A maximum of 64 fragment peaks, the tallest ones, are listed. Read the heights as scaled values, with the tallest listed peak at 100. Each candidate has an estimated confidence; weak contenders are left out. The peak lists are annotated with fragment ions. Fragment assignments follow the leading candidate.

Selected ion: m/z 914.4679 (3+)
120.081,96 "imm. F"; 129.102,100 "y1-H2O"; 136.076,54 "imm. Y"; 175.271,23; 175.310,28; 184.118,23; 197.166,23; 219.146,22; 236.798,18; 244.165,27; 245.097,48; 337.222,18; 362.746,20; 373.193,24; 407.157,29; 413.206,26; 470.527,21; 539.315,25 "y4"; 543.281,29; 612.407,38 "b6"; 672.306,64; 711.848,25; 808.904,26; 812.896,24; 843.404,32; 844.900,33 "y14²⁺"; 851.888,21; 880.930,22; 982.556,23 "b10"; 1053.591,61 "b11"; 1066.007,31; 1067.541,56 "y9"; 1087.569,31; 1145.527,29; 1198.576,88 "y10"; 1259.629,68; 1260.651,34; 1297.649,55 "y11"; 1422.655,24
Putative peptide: KVIISAPSADAPM(ox)FVMGVNEEKYTK
How sure: fairly high
Modifications: oxidation on M13
Precursor mass error: +0.1 ppm
Protein: Glyceraldehyde-3-phosphate dehydrogenase (GAPDH, A0A4Y5WRP7)
Position in protein: 68-92

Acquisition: Digestion was done with trypsin. For these measurements the instrument was Q Exactive HF.